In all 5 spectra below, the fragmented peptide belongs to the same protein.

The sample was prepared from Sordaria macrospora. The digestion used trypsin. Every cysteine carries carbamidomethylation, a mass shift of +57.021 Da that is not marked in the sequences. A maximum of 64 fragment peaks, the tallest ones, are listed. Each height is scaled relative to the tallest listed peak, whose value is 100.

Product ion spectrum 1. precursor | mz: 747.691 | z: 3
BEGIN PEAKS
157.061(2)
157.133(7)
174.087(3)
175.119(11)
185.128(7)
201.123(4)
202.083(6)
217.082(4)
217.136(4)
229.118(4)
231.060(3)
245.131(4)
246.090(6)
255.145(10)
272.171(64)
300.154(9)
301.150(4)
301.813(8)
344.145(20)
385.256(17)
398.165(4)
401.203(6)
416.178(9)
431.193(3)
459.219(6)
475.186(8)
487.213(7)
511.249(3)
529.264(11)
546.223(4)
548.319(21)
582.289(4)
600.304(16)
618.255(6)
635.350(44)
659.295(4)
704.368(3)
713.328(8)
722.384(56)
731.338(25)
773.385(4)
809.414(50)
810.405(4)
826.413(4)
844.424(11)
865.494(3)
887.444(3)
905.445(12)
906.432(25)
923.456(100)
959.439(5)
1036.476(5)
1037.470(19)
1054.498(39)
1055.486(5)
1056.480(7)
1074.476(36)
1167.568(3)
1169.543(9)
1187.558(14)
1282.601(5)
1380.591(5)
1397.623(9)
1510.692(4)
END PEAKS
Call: IADTQAMLDDLMNSSSYIPR (99%)
Fragment ions: {"y1": 175.119, "y2": 272.171, "y3": 385.256, "y4": 548.319, "y5": 635.350, "y6": 722.384, "y7": 809.414, "y8": 923.456, "y9": 1054.498, "y11": 1282.601, "y12": 1397.623, "b2": 185.128, "b3": 300.154, "b4": 401.203, "b5": 529.264, "b6": 600.304, "b7": 731.338, "b8": 844.424, "b9": 959.439, "b10": 1074.476, "b11": 1187.558, "y2-NH3": 255.145, "y6-H2O": 704.368, "y8-H2O": 905.445, "y8-NH3": 906.432, "y9-H2O": 1036.476, "y9-NH3": 1037.470, "y19-H2O 2+": 1055.486, "b5-H2O": 511.249, "b6-H2O": 582.289, "b7-H2O": 713.328, "b8-H2O": 826.413, "b11-H2O": 1169.543, "a2": 157.133, "int. NS-CO": 174.087, "int. LD-CO": 201.123, "int. NS": 202.083, "int. DT": 217.082, "int. ML-CO": 217.136, "int. LD": 229.118, "int. DD": 231.060, "int. ML": 245.131, "int. MN": 246.090, "int. TQA": 301.150, "int. LDD": 344.145, "int. ADTQ": 416.178, "int. AMLD": 431.193, "int. MLDD": 475.186}

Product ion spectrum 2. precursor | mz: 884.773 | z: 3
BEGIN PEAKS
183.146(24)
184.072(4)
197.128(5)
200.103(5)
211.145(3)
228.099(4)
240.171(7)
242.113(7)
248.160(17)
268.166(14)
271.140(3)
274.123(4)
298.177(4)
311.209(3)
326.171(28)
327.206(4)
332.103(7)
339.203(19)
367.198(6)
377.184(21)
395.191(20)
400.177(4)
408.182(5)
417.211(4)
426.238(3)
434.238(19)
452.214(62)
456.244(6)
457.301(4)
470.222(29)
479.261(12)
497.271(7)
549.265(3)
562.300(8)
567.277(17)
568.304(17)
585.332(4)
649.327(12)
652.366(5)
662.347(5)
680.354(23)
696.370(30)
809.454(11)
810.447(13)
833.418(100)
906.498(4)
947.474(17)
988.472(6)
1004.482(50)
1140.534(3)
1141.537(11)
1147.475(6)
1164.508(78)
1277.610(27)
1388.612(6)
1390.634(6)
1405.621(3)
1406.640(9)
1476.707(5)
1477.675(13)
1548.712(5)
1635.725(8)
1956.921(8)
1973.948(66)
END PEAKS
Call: [-17.0265]-QLTSGPLPGLASAAQICGNPSSQWTK (99%)
Fragment ions: {"y2": 248.160, "y3": 434.238, "y4": 562.300, "y5": 649.327, "y7": 833.418, "y7 2+": 417.211, "y8": 947.474, "y9": 1004.482, "y10": 1164.508, "y11": 1277.610, "y13": 1476.707, "b3": 326.171, "b5": 470.222, "b6": 567.277, "b7": 680.354, "y10-NH3": 1147.475, "y12-NH3": 1388.612, "b4-H2O": 395.191, "b5-H2O": 452.214, "b6-H2O": 549.265, "b7-H2O": 662.347, "a2": 197.128, "a3": 298.177, "a7": 652.366, "int. AQ": 200.103, "int. PL": 211.145, "int. SGP": 242.113, "int. GPL": 268.166, "int. AAQ": 271.140, "int. IC": 274.123, "int. CGN": 332.103, "int. PGLA": 339.203, "int. PGLASA": 497.271}

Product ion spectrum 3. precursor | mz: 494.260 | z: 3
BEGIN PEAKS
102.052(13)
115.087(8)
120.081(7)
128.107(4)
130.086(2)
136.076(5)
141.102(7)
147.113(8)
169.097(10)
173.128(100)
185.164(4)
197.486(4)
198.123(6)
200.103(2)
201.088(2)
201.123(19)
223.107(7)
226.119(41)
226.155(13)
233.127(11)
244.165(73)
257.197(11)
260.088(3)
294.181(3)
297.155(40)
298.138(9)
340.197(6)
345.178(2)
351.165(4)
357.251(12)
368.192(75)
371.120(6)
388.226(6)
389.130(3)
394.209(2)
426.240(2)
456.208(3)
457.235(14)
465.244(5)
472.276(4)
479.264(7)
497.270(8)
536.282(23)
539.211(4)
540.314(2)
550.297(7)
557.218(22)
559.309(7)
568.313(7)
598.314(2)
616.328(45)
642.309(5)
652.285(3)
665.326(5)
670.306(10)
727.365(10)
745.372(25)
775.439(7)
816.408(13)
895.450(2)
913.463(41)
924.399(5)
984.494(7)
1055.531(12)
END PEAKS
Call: SLPQAAPAEGSDIPK (99%)
Fragment ions: {"y1": 147.113, "y2": 244.165, "y3": 357.251, "y4": 472.276, "y5": 559.309, "y6": 616.328, "y7": 745.372, "y8": 816.408, "y9": 913.463, "y9 2+": 457.235, "y10": 984.494, "y11": 1055.531, "b2": 201.123, "b4": 426.240, "b5": 497.270, "b6": 568.313, "y1-NH3": 130.086, "y2-H2O": 226.155, "y6-H2O": 598.314, "y7-H2O": 727.365, "y9-H2O": 895.450, "b5-H2O": 479.264, "b6-H2O": 550.297, "a2": 173.128, "a6": 540.314, "int. AP-CO": 141.102, "int. AP": 169.097, "int. PQ-CO": 198.123, "int. QA": 200.103, "int. AE": 201.088, "int. PQ": 226.119, "int. GSD": 260.088, "int. PQA": 297.155, "int. PAE": 298.138, "int. PQAA": 368.192, "int. EGSD": 389.130, "int. PQAAP": 465.244, "int. PQAAPA": 536.282, "int. PAEGSD": 557.218}

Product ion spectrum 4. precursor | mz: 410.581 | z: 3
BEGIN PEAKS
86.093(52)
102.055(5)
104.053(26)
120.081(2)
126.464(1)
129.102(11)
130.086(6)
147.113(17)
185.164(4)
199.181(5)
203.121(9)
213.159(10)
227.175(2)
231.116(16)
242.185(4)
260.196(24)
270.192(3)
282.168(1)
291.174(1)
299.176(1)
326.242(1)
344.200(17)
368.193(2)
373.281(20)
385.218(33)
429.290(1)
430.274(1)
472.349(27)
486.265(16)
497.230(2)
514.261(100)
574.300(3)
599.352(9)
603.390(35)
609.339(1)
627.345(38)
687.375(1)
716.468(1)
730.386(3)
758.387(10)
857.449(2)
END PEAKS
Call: RLDEIMVLLK (99%)
Fragment ions: {"y1": 147.113, "y2": 260.196, "y3": 373.281, "y4": 472.349, "y5": 603.390, "y6": 716.468, "b2": 270.192, "b3": 385.218, "b4": 514.261, "b5": 627.345, "b6": 758.387, "b7": 857.449, "y1-H2O": 129.102, "y1-NH3": 130.086, "y2-H2O": 242.185, "b3-NH3": 368.193, "b4-NH3": 497.230, "b5-H2O": 609.339, "a4": 486.265, "a5": 599.352, "a6": 730.386, "int. VL-CO": 185.164, "int. LL-CO": 199.181, "int. MV-CO": 203.121, "int. VL": 213.159, "int. LL": 227.175, "int. MV": 231.116, "int. VLL": 326.242, "int. IMV": 344.200, "imm. E": 102.055, "imm. M": 104.053}

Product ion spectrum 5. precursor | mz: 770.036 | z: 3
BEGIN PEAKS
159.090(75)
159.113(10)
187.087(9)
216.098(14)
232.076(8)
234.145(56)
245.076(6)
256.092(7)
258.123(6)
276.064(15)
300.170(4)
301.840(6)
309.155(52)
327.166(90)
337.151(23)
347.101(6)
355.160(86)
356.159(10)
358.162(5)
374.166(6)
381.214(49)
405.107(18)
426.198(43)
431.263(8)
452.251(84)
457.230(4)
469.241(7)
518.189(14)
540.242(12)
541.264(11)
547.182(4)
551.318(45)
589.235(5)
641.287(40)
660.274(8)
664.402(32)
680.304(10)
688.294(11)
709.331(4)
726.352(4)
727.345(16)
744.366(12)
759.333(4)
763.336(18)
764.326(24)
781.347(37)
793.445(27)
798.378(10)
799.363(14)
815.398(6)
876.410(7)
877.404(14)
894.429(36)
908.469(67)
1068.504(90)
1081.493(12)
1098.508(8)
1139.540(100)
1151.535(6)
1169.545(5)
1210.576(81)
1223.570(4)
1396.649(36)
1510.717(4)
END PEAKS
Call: [-17.0265]-QGSVANTGTLWAACDELVAFSK (99%)
Fragment ions: {"y2": 234.145, "y3": 381.214, "y4": 452.251, "y5": 551.318, "y6": 664.402, "y7": 793.445, "y8": 908.469, "y9": 1068.504, "y10": 1139.540, "y11": 1210.576, "y12": 1396.649, "b3": 256.092, "b4": 355.160, "b5": 426.198, "b6": 540.242, "b7": 641.287, "b9": 799.363, "b11": 1098.508, "b12": 1169.545, "y16-NH3 2+": 876.410, "b4-H2O": 337.151, "b8-H2O": 680.304, "b9-H2O": 781.347, "b10-H2O": 894.429, "b11-NH3": 1081.493, "b12-H2O": 1151.535, "b13-NH3": 1223.570, "a4": 327.166, "int. NT": 216.098, "int. AC": 232.076, "int. DE": 245.076, "int. WA": 258.123, "int. CD": 276.064, "int. LW": 300.170, "int. ACD": 347.101, "int. DEL": 358.162, "int. NTGT": 374.166, "int. CDE": 405.107, "int. LVAF": 431.263, "int. DELV": 457.230, "int. CDEL": 518.189, "imm. W": 159.090}

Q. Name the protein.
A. Cyclin-D1-binding protein 1-like N-terminal domain-containing protein (SMACR_03319, A0A8S8ZXM3).

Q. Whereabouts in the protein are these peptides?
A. QLTSGPLPGLASAAQICGNPSSQWTK (103-128), QGSVANTGTLWAACDELVAFSK (179-200), IADTQAMLDDLMNSSSYIPR (267-286), SLPQAAPAEGSDIPK (320-334), RLDEIMVLLK (335-344).

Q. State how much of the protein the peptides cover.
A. Covered: 93 of 408 residues = 23%.